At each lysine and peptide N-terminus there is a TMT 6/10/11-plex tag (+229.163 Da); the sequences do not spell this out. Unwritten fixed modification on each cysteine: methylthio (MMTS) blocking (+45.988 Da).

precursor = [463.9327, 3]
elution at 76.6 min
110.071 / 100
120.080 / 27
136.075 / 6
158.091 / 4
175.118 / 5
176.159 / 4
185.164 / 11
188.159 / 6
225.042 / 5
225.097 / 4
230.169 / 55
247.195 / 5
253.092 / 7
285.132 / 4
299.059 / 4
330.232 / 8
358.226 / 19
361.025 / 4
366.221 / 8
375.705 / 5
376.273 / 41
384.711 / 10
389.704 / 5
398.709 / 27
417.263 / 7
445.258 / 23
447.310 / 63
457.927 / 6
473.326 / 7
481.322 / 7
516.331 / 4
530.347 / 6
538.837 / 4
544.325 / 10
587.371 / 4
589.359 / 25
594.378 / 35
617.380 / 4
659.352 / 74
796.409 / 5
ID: QSVDHFAK (0.99)
Calculated mass: 1388.7818 Da
Share of listed intensity explained: 81%
Bond coverage: 7 of 7
Measured neutral mass: 1388.776 Da
Interpreted peaks:
ion	m/z
imm(H)	110.071
imm(F)	120.080
int. DH-CO	225.097
intact tag	230.169
int. DH	253.092
int. HF	285.132
a_1	330.232
b_1	358.226
y_4(2+)	366.221
y_1	376.273
b_5-H2O(2+)	389.704
b_5(2+)	398.709
a_2	417.263
b_2	445.258
y_2	447.310
parent-H2O(3+)	457.927
a_3	516.331
b_3	544.325
y_3	594.378
b_4	659.352
b_5	796.409

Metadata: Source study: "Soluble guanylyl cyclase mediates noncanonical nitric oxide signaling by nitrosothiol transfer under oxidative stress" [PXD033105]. The study's record names Mus musculus and Rattus norvegicus. Enzymatic digestion was performed using trypsin. MS/MS acquired on Q Exactive HF.